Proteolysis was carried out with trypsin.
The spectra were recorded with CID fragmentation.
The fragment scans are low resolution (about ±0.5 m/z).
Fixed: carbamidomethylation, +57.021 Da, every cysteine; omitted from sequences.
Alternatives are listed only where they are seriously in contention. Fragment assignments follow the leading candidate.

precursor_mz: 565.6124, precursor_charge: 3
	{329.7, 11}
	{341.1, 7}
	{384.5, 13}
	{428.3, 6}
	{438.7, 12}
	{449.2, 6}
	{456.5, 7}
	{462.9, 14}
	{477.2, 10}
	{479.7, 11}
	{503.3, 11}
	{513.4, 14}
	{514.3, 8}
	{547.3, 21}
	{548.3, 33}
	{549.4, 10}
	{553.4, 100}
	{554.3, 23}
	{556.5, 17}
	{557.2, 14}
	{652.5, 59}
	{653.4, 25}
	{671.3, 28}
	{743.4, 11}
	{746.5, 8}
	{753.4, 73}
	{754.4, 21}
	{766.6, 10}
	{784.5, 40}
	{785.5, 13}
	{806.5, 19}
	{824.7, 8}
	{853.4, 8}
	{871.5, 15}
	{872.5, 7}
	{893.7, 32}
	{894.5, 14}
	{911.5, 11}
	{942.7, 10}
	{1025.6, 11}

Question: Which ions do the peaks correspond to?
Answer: 553.4 y5+, 652.5 y6+ +V, 753.4 y7+ +T, 824.7 y8+ +A, 911.5 y9+ +S, 456.5 y9++, 548.3 y11++ +AL, 479.7 y14+++ +DKP, 503.3 b5+, 671.3 b7+ +PA, 784.5 b8+ +L, 871.5 b9+ +S, 942.7 b10+ +A, 746.5 b15++, 853.4 b9-H2O+, 462.9 b10-H2O++, 1025.6 b11-H2O+, 554.3 y5+ iso1, 754.4 y7+ iso1, 785.5 b8+ iso1, 872.5 b9+ iso1

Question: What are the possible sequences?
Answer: {"DGSDKPALSATVDAYGK": "near certain, 99%"}

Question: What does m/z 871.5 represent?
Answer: m/z 871.5 is due to b9+, that is, the first 9 residues (DGSDKPALS), charge 1+.

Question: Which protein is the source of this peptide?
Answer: Secreted protease (SLIV_23095, A0ABM5R507), residues 523 to 539.

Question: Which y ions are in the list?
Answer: y5, y6, y7, y8, y9, y11 and y14.

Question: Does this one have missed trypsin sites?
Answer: Count: 0.